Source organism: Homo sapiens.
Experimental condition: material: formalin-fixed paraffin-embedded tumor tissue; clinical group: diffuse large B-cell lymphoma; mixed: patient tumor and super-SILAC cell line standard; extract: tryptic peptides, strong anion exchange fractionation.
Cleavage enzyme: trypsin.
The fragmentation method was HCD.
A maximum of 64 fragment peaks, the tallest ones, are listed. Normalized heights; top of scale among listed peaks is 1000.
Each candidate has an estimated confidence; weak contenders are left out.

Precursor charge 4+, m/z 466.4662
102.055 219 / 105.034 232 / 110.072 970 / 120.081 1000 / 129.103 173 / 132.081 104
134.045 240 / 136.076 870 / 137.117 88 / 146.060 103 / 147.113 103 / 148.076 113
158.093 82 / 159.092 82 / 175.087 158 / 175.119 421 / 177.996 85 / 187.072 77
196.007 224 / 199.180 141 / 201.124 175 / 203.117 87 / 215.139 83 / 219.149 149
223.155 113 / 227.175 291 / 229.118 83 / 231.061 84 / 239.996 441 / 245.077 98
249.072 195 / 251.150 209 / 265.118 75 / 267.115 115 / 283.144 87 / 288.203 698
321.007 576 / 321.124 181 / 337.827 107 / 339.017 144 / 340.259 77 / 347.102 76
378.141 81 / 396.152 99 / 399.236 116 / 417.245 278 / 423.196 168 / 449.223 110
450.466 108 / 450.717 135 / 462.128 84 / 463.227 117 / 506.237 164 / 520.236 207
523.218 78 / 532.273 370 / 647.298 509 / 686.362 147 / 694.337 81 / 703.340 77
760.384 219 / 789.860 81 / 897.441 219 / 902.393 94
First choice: M(ox)FYEEHLHLDDEIR (99%)
Mods: oxidation on M1
Calculated mass: 1861.8305 Da
Precursor mass error: +2.8 ppm
Matched intensity: 58%
Bond coverage: 8 of 13
Protein: Acireductone dioxygenase (ADI1, Q9BV57)
Protein positions: 83-96
Measured neutral mass: 1861.836 Da
Order taken from the database: M1-Y3, E4-L7
Labelled peaks:
- 102.055: immonium E
- 110.072: immonium H
- 120.081: immonium F
- 136.076: immonium Y
- 158.093: y(1)-NH3
- 175.119: y(1)
- 201.124: internal-LD-CO
- 223.155: internal-HL-CO
- 229.118: internal-LD
- 231.061: internal-DD
- 245.077: internal-DE
- 251.150: internal-HL
- 267.115: a(2)
- 288.203: y(2)
- 378.141: internal-EEH-H2O
- 396.152: internal-EEH
- 399.236: y(3)-H2O
- 417.245: y(3)
- 449.223: y(7)++
- 450.466: p-CH4SO++++
- 450.717: p-CH4SO++++ iso1
- 523.218: b(4)-CH4SO
- 532.273: y(4)
- 647.298: y(5)
- 694.337: y(11)-H2O++
- 703.340: y(11)++
- 760.384: y(6)
- 897.441: y(7)